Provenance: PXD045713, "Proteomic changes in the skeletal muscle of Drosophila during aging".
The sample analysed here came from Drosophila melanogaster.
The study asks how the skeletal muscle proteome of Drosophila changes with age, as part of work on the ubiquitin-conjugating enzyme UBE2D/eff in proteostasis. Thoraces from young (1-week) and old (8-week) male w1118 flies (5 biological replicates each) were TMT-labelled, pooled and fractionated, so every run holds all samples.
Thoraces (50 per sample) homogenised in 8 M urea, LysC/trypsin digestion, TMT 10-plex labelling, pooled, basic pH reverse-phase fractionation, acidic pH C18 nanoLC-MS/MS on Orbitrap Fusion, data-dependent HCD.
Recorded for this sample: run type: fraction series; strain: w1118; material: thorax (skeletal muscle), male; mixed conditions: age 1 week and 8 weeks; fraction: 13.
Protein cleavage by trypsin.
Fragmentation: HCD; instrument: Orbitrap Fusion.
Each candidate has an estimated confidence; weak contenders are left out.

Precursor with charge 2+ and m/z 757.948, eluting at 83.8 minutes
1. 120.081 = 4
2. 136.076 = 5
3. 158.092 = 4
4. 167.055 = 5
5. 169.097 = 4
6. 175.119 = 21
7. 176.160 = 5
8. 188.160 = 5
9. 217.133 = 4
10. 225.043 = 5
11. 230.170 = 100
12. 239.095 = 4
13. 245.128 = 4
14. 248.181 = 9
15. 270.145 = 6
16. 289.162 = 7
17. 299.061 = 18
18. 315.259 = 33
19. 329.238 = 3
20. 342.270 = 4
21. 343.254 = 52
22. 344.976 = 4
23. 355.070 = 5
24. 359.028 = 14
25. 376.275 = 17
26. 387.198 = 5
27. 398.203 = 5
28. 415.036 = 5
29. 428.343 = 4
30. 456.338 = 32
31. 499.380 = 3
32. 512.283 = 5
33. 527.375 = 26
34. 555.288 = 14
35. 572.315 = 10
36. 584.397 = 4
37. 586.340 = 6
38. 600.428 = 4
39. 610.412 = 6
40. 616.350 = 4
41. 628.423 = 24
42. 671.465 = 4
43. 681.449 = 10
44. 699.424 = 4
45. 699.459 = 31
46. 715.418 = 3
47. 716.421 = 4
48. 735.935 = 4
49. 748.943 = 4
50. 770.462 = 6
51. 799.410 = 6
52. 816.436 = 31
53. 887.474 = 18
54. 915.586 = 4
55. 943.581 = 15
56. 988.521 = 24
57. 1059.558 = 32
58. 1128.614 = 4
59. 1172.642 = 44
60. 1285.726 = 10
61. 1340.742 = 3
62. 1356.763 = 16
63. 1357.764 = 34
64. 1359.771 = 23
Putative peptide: (+229.16)-ILATAPFPATGAR (very strong, 99%)
PTMs: a TMT 6/10/11-plex tag on the N-terminus; Share of listed intensity explained: 71%; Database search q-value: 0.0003; Protein match: Uncharacterized protein (Dmel\CG13031, Q9VV94); Residues: 92-104; Order not shown by the fragments: P6-F7, P8-A12
Peak assignments: 120.081 [F immonium]; 158.092 [y1-NH3+]; 169.097 [AP internal]; 175.119 [y1+]; 217.133 [PF-CO internal]; 230.170 [cleaved tag]; 245.128 [PF internal]; 270.145 [TAP internal]; 315.259 [a1+]; 343.254 [b1+]; 387.198 [y4-NH3+]; 398.203 [PATGA internal]; 428.343 [a2+]; 456.338 [b2+]; 499.380 [a3+]; 527.375 [b3+]; 555.288 [y6-NH3+]; 572.315 [y6+]; 600.428 [a4+]; 610.412 [b4-H2O+]; 628.423 [b4+]; 671.465 [a5+]; 681.449 [b5-H2O+]; 699.459 [b5+]; 748.943 [precursor-H2O++]; 799.410 [y8-NH3+]; 816.436 [y8+]; 887.474 [y9+]; 915.586 [a7+]; 943.581 [b7+]; 988.521 [y10+]; 1059.558 [y11+]; 1172.642 [y12+]